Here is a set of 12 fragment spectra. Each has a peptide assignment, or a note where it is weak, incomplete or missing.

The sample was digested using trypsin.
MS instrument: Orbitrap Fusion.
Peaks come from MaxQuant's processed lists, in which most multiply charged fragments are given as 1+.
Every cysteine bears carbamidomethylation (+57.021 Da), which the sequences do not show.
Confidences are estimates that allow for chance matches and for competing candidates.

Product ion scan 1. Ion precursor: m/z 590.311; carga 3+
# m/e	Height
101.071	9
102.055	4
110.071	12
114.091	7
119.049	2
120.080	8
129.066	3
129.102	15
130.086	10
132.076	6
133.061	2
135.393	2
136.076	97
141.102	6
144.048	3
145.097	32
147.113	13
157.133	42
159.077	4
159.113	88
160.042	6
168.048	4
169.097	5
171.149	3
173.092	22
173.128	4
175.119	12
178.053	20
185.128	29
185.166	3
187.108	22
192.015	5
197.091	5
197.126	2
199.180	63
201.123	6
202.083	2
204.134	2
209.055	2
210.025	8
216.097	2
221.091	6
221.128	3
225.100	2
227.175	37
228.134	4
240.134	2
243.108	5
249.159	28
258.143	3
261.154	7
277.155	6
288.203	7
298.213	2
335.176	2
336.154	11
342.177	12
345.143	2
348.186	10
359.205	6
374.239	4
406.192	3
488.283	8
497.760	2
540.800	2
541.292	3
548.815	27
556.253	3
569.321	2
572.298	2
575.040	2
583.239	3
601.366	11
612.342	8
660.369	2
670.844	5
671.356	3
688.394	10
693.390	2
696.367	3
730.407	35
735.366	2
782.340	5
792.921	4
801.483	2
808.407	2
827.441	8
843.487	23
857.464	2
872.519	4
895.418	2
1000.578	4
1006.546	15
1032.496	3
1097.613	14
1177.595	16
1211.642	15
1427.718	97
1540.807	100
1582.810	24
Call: SVSSAEAHQAIGGLLSGGK
Estimated probability: 99%
Explained intensity: 20%; Bonds covered: 10 of 18; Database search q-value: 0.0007; Precursor neutral mass: 1767.911 Da
Fragment assignments: Imm-Q (101.071) | Imm-E (102.055) | Imm-H (110.071) | y1-H2O (129.102) | y1-NH3 (130.086) | y1 (147.113) | a2 (159.113) | b2-H2O (169.097) | b2 (187.108) | y2 (204.134) | y3 (261.154) | y4 (348.186) | y12 2+ (569.321) | y8 (688.394) | y15-NH3 2+ (696.367) | y9 (801.483) | y10 (872.519) | y11 (1000.578) | y17 (1582.810)

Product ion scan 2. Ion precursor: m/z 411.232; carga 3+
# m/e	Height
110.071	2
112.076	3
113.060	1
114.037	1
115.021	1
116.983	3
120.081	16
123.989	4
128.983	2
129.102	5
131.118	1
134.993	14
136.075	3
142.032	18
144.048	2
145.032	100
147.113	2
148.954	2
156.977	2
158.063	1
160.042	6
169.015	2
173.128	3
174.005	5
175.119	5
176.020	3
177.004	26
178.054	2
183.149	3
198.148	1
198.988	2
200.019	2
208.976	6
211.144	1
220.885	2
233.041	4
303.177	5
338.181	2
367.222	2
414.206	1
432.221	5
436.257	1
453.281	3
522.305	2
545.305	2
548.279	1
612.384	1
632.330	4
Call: KNPLFSLEQR
Estimated probability: 90%
Explained intensity: 15%; Bonds covered: 6 of 9; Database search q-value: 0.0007; Precursor neutral mass: 1230.674 Da
Fragment assignments: Imm-F (120.081) | y1 (175.119) | y2 (303.177) | y3-H2O (414.206) | y3 (432.221) | b4-NH3 (436.257) | b4 (453.281) | y4 (545.305) | y5 (632.330)

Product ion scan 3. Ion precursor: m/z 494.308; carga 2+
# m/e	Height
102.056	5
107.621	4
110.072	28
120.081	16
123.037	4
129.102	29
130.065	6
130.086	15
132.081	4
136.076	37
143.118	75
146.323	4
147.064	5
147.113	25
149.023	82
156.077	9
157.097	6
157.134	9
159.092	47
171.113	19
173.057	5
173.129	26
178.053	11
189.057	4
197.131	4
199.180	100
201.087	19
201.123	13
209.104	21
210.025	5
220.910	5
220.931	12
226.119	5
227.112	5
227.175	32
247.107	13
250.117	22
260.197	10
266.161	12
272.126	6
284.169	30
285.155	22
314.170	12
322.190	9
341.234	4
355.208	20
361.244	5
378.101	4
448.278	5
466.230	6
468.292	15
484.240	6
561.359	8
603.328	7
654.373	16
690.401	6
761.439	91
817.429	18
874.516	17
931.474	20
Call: LLAELSTIK
Estimated probability: 99%
Explained intensity: 33%; Bonds covered: 8 of 8; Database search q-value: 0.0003; Precursor neutral mass: 986.601 Da
Fragment assignments: Imm-E (102.056) | y1-H2O (129.102) | y1-NH3 (130.086) | y1 (147.113) | a2 (199.180) | b2 (227.175) | y2 (260.197) | internal-LAE (314.170) | y3 (361.244) | y4 (448.278) | y5 (561.359) | y6 (690.401) | y7 (761.439) | y8 (874.516)

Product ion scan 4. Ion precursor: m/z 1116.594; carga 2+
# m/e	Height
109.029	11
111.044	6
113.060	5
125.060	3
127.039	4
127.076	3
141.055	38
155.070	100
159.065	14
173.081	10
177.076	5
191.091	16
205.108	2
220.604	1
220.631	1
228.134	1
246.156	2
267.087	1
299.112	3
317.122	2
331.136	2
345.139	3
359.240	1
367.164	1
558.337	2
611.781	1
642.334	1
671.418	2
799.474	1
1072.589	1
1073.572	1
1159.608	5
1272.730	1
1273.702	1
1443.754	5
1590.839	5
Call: ALTENIFGNLSSWQIAQLAR
Estimated probability: 90%
Explained intensity: 11%; Bonds covered: 10 of 19; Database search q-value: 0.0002; Precursor neutral mass: 2231.173 Da
Fragment assignments: y2 (246.156) | y3 (359.240) | y5 (558.337) | b6 (642.334) | y6 (671.418) | y7 (799.474) | y9 (1072.589) | b10 (1073.572) | y10 (1159.608) | y11 (1272.730) | y13 (1443.754) | y14 (1590.839)

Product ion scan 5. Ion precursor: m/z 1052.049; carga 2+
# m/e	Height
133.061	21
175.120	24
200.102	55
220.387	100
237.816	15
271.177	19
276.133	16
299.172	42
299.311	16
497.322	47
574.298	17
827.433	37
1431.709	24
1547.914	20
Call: AGAVFQVFDLLDSENPPKR
Estimated probability: 90%
Explained intensity: 57%; Bonds covered: 6 of 18; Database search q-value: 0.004; Precursor neutral mass: 2102.083 Da
Fragment assignments: y1 (175.120) | b3 (200.102) | a4 (271.177) | internal-FQ (276.133) | b4 (299.172) | y4 (497.322) | b6 (574.298) | y7 (827.433)

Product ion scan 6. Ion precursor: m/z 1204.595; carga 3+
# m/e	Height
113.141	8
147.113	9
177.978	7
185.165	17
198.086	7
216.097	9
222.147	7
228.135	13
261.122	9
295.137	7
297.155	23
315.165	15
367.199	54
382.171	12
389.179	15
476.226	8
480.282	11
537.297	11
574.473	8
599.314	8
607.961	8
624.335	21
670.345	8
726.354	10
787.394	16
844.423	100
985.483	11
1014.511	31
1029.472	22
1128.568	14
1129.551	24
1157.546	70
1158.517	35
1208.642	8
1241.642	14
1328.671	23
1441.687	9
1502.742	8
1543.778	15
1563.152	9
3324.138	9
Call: GDFRPNVNEQPGSASVVQSVSQSLNGIGYSGIGYK
Estimated probability: 90%
Explained intensity: 69%; Bonds covered: 16 of 34; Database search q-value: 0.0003; Precursor neutral mass: 3610.763 Da
Fragment assignments: y1 (147.113) | internal-QS-H2O (198.086) | internal-QS (216.097) | internal-VQ (228.135) | internal-VQS-H2O (297.155) | internal-VQS (315.165) | y3 (367.199) | b4 (476.226) | y4 (480.282) | y5 (537.297) | y6 (624.335) | y7 (787.394) | y8 (844.423) | b19 2+ (985.483) | y10 (1014.511) | b9 (1029.472) | y11 (1128.568) | b10 (1157.546) | y12 (1241.642) | y13 (1328.671) | y15 (1543.778)

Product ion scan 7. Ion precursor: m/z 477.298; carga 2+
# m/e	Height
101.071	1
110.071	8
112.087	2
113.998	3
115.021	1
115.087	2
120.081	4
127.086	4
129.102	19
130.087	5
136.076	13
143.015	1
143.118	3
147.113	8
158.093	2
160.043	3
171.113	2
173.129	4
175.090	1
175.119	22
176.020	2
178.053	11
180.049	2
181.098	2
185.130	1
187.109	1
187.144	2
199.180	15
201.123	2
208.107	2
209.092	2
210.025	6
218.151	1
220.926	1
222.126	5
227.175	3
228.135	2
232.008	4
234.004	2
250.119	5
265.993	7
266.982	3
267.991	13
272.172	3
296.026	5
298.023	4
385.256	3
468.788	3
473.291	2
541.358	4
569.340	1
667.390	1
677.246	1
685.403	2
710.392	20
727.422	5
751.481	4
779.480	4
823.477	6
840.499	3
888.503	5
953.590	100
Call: LLGERPIR
Estimated probability: 98%
Explained intensity: 52%; Bonds covered: 5 of 7; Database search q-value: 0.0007; Precursor neutral mass: 952.581 Da
Fragment assignments: Imm-R-NH3 (112.087) | y1-NH3 (158.093) | y1 (175.119) | a2 (199.180) | b2 (227.175) | y3 (385.256) | precursor-NH3 2+ (468.788) | y4 (541.358) | b5 (569.340) | y6-NH3 (710.392) | y6 (727.422) | a7 (751.481) | b7 (779.480) | y7-NH3 (823.477) | y7 (840.499) | precursor (953.590)

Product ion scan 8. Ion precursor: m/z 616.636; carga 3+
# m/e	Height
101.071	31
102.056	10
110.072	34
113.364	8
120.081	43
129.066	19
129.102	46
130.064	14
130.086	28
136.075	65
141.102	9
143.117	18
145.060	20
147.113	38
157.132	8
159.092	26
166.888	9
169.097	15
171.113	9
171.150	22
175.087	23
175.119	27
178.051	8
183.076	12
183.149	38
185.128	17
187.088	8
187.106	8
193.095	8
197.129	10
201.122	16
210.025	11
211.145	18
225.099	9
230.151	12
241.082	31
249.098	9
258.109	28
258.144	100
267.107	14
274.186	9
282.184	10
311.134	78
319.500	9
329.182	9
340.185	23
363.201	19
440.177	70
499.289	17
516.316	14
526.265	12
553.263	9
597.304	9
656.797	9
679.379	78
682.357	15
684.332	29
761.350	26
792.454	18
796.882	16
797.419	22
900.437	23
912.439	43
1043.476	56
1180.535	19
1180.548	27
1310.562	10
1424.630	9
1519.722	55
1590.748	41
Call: SGIAPIEHMDLSAYSTR
Estimated probability: 99%
Explained intensity: 37%; Bonds covered: 12 of 16; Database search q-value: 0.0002; Precursor neutral mass: 1846.886 Da
Fragment assignments: Imm-E (102.056) | Imm-H (110.072) | Imm-Y (136.075) | b2 (145.060) | y1 (175.119) | a3 (230.151) | b3 (258.144) | internal-IAP (282.184) | b4 (329.182) | internal-PIE (340.185) | y3 (363.201) | y4 (526.265) | y5 (597.304) | y6 (684.332) | y7 (797.419) | y8 (912.439) | y9 (1043.476) | y10 (1180.548) | y13 (1519.722) | y14 (1590.748)

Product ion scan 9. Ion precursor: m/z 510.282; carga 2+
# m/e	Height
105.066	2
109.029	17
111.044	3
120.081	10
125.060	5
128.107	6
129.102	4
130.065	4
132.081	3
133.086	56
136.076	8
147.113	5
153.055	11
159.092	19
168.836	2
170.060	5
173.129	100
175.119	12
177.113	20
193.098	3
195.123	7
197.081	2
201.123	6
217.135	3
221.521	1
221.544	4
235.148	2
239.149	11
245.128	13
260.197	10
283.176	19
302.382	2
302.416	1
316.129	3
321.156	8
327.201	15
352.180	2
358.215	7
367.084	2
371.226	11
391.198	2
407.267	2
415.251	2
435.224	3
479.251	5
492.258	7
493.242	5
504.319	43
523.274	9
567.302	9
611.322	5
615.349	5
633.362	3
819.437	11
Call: SIWEPFLK
Estimated probability: 99%
Explained intensity: 42%; Bonds covered: 6 of 7; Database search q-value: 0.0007; Precursor neutral mass: 1018.549 Da
Fragment assignments: Imm-F (120.081) | y1-H2O (129.102) | y1 (147.113) | Imm-W (159.092) | a2 (173.129) | b2 (201.123) | y2 (260.197) | internal-PFL (358.215) | y3 (407.267) | y4 (504.319) | y5-H2O (615.349) | y5 (633.362) | y6 (819.437)

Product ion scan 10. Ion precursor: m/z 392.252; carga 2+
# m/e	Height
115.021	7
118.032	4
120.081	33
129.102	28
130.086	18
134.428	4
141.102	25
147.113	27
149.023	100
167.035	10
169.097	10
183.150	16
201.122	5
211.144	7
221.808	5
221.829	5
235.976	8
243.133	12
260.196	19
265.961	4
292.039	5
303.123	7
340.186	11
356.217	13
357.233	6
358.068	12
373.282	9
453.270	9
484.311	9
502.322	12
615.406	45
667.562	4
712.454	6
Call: APLELLK
Estimated probability: 99%
Explained intensity: 49%; Bonds covered: 6 of 6; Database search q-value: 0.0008; Precursor neutral mass: 782.489 Da
Fragment assignments: y1-H2O (129.102) | y1-NH3 (130.086) | a2 (141.102) | y1 (147.113) | b2 (169.097) | y2 (260.196) | internal-PLE (340.186) | internal-LEL (356.217) | y3 (373.282) | internal-PLEL (453.270) | y4-H2O (484.311) | y4 (502.322) | y5 (615.406) | y6 (712.454)

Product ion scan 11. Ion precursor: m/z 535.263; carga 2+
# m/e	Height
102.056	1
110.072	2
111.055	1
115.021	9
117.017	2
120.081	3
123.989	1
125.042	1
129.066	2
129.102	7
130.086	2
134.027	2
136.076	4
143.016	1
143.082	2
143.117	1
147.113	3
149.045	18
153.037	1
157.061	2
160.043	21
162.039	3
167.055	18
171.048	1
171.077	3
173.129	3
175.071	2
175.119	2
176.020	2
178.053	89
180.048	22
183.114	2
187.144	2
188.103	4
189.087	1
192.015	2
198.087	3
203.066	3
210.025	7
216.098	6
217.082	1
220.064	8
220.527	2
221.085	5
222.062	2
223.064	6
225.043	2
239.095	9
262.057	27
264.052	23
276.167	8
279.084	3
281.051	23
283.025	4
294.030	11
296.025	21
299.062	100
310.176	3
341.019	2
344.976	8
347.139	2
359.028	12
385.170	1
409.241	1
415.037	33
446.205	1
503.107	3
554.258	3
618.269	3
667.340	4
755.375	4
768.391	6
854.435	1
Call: SDVTLYDTR
Estimated probability: 90%
Explained intensity: 6%; Bonds covered: 6 of 8; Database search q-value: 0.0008; Precursor neutral mass: 1068.511 Da
Fragment assignments: Imm-Y (136.076) | a2 (175.071) | y1 (175.119) | b2 (203.066) | y2 (276.167) | b4-H2O (385.170) | y4 (554.258) | y5 (667.340) | y6 (768.391)

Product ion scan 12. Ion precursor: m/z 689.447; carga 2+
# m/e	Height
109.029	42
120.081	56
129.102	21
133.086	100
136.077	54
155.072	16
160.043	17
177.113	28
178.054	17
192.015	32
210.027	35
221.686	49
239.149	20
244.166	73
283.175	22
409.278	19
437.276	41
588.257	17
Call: (-17.03)-QLVIFLKPVLPK
Estimated probability: 60%
Next best: none of these (40%)
Precursor neutral mass: 1376.879 Da
Fragment assignments: Imm-F (120.081) | y1-H2O (129.102) | y2 (244.166) | a4 (409.278) | b4 (437.276)